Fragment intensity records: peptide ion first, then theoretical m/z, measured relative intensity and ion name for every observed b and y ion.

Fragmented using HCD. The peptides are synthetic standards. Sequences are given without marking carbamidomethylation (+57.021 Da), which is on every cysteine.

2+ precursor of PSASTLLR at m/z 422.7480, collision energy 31
175.119:0.09 y1+
185.092:0.12 b2+
256.129:0.02 b3+
288.203:0.02 y2+
401.287:0.03 y3+
502.335:0.06 y4+
589.367:0.20 y5+
660.404:0.46 y6+
747.436:1.00 y7+

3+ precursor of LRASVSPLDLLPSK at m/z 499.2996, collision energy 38
147.113:0.11 y1+
234.145:0.18 y2+
270.192:0.04 b2+
307.685:0.04 b6++
331.198:1.00 y3+
341.230:0.01 b3+
356.211:0.12 b7++
428.262:0.15 b4+
441.768:0.05 y8++
444.282:0.14 y4+
470.267:0.01 b9++
527.330:0.22 b5+
557.366:0.07 y5+
614.362:0.63 b6+
672.393:0.23 y6+
785.477:0.08 y7+
824.499:0.01 b8+
882.529:0.04 y8+
939.526:0.12 b9+
1052.610:0.01 b10+

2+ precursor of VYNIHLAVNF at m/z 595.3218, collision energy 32
166.086:1.00 y1+
263.139:0.17 b2+
280.129:0.36 y2+
370.708:0.05 b6++
377.182:0.18 b3+
490.266:0.10 b4+
627.325:0.32 b5+
700.378:0.06 y6+
740.409:0.48 b6+
811.446:0.84 b7+
910.515:0.41 b8+
927.505:0.13 y8+
1090.568:0.07 y9+

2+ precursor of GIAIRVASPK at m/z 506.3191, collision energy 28
147.113:0.08 y1+
171.113:0.18 b2+
242.150:0.09 b3+
244.166:0.66 y2+
331.198:0.20 y3+
384.740:0.02 b8++
385.748:0.04 y7++
402.235:0.03 y4+
421.266:0.20 y8++
433.266:0.03 b9++
477.808:0.04 y9++
501.303:0.04 y5+
511.335:0.06 b5+
610.404:0.05 b6+
657.404:0.09 y6+
681.441:0.26 b7+
768.473:1.00 b8+
770.488:0.11 y7+
841.525:0.41 y8+
865.525:0.01 b9+

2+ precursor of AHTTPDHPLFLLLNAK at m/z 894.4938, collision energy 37
147.113:0.16 y1+
209.103:1.00 b2+
218.150:0.21 y2+
310.151:0.27 b3+
332.193:0.22 y3+
411.199:0.09 b4+
429.199:0.03 b8++
445.277:0.15 y4+
485.741:0.11 b9++
558.361:0.08 y5+
559.275:0.21 b10++
615.817:0.14 b11++
623.278:0.05 b6+
671.445:0.04 y6+
672.359:0.01 b12++
760.337:0.14 b7+
818.513:0.07 y7+
821.441:0.03 b15++
857.390:0.02 b8+
931.598:0.02 y8+
970.474:0.04 b9+
1028.650:0.17 y9+
1117.542:0.08 b10+
1165.709:0.04 y10+
1230.627:0.09 b11+
1343.711:0.06 b12+
1377.789:0.08 y12+
1456.795:0.01 b13+
1579.884:0.01 y14+

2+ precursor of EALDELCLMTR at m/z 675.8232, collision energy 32
175.119:0.13 y1+
201.087:0.48 b2+
276.167:0.21 y2+
314.171:0.04 b3+
340.665:0.02 y5++
397.207:0.02 y6++
407.207:0.30 y3+
429.198:0.06 b4+
520.291:0.32 y4+
558.241:0.04 b5+
575.783:0.02 y9++
671.325:0.01 b6+
680.322:1.00 y5+
793.406:0.72 y6+
922.448:0.55 y7+
1037.475:1.00 y8+
1150.559:0.33 y9+
1221.597:0.03 y10+

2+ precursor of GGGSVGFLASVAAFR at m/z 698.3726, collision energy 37
115.050:0.05 b2+
172.072:0.05 b3+
175.119:0.14 y1+
259.104:0.12 b4+
322.187:0.05 y2+
358.172:0.02 b5+
393.224:0.06 y3+
464.262:0.11 y4+
563.330:0.07 y5+
650.362:0.26 y6+
721.399:0.55 y7+
834.483:0.50 y8+
981.552:0.28 y9+
1038.573:1.00 y10+
1137.641:0.11 y11+

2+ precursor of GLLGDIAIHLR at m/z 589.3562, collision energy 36
171.113:0.23 b2+
175.119:0.17 y1+
284.197:0.06 b3+
288.203:0.09 y2+
305.195:0.03 y5++
341.218:0.03 b4+
361.737:0.05 y6++
419.251:0.03 y7++
425.262:0.28 y3+
447.761:0.06 y8++
456.245:0.03 b5+
504.303:0.06 y9++
538.346:0.23 y4+
609.383:0.61 y5+
722.467:0.42 y6+
837.494:0.26 y7+
894.516:1.00 y8+
1007.600:0.31 y9+

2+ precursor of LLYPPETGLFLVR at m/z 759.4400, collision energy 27
227.175:0.10 b2+
390.239:0.02 b3+
516.298:0.04 y9++
564.824:1.00 y10++
646.356:0.11 y11++
805.493:0.01 y7+
1031.588:0.09 y9+
1128.641:0.15 y10+
1291.704:0.02 y11+

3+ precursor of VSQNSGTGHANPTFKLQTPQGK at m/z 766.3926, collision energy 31
147.113:0.21 y1+
187.108:0.26 b2+
204.134:0.28 y2+
315.166:0.10 b3+
332.193:0.08 y3+
429.246:0.90 y4+
450.269:0.08 y8++
516.241:0.15 b5+
523.803:0.05 y9++
530.293:0.38 y5+
658.352:0.23 y6+
715.394:0.10 y13++
771.436:1.00 y7+
783.923:0.13 y14++
812.434:0.23 y15++
862.958:0.10 y16++
891.468:0.33 y17++
899.531:0.31 y8+
934.984:0.38 y18++
983.492:0.36 b19++
992.006:0.64 y19++
1046.599:0.15 y9+
1053.471:0.13 b11+
1056.035:0.15 y20++
1099.551:0.21 y21++
1244.700:0.38 y11+
1429.780:0.10 y13+

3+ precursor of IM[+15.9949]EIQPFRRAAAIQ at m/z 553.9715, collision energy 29
147.076:0.07 y1+
261.127:0.06 b2+
390.169:0.03 b3+
515.301:0.04 y9++
516.271:0.03 b8++
579.331:0.07 y10++
635.873:0.18 y11++
700.394:1.00 y12++
757.419:0.08 b13++
773.912:0.74 y13++

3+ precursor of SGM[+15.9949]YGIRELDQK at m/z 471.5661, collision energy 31
145.061:0.52 b2+
147.113:0.39 y1+
275.171:0.71 y2+
292.096:0.26 b3+
390.198:0.10 y3+
394.717:0.04 y6++
451.259:0.05 y7++
455.708:0.01 b8++
479.769:0.48 y8++
503.282:0.05 y4+
512.181:0.02 b5+
561.301:1.00 y9++
569.763:0.01 b10++
632.325:0.10 y5+
634.819:0.34 y10++
663.330:0.42 y11++
788.426:0.03 y6+
901.510:0.01 y7+
910.409:0.02 b8+
958.532:0.08 y8+
1121.595:0.03 y9+
1138.520:0.01 b10+

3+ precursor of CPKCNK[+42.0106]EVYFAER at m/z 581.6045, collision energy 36
175.119:0.25 y1+
258.091:0.03 b2+
304.162:0.02 y2+
375.199:0.24 y3+
386.186:0.09 b3+
415.686:0.18 b6++
480.207:0.09 b7++
522.267:0.57 y4+
546.216:0.03 b4+
660.259:0.23 b5+
685.330:1.00 y5+
784.399:0.53 y6+
830.365:0.08 b6+
913.441:0.22 y7+
959.407:0.11 b7+
1357.620:0.02 y10+